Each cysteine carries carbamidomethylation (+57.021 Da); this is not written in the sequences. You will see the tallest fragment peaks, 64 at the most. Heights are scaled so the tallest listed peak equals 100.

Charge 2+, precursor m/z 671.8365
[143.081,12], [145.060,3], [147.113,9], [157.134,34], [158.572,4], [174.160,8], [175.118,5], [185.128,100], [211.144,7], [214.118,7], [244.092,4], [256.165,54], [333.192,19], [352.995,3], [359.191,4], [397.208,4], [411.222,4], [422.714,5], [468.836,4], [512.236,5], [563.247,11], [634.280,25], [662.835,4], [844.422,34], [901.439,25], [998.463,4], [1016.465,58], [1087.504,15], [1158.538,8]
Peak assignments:
147.113: y1 +K
333.192: y2 +W
563.247: y4 +DD
634.280: y5 +A
844.422: y7 +PL
422.714: y7++
901.439: y8 +G
1016.465: y9 +N[+0.9840]
1087.504: y10 +A
1158.538: y11 +A
185.128: b2 +LA
256.165: b3 +A
998.463: y9-H2O
157.134: a2
662.835: precursor-H2O++
143.081: int. AA
211.144: int. PL
214.118: int. AAA
244.092: int. AN[+0.9840]G
397.208: int. PLAD
512.236: int. PLADD
Matches:
#1 LAAAN[+0.9840]GPLADDWK	99%
Formula: C60H91N15O20
Calculated mass: 1341.6565 Da
Share of listed intensity explained: 93%
Bonds covered: 9 of 12
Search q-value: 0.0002
Source protein: 26S proteasome non-ATPase regulatory subunit 13 (rpn-9, Q22253)
Protein positions: 11-23
Taxon: Caenorhabditis elegans

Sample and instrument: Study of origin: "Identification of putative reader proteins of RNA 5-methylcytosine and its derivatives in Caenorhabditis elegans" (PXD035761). The sample was taken from Caenorhabditis elegans. Whole-worm lysate pulldown with biotinylated modified RNA baits; TCEP reduction, iodoacetamide alkylation, Lys-C/trypsin digestion, C18 desalting; nano RP-LC (50 cm EASY-Spray C18, 4 h gradient) on Q Exactive, DDA top-15 HCD; MaxQuant, iBAQ. The sample: material: whole worm lysate, RNA bait pulldown; time: gravid adult; medium: NGM plates with E. coli HB101. Proteins were subjected to digestion with trypsin. Spectrometer: Q Exactive. Charge deconvolution was applied to those fragments whose charge was readable.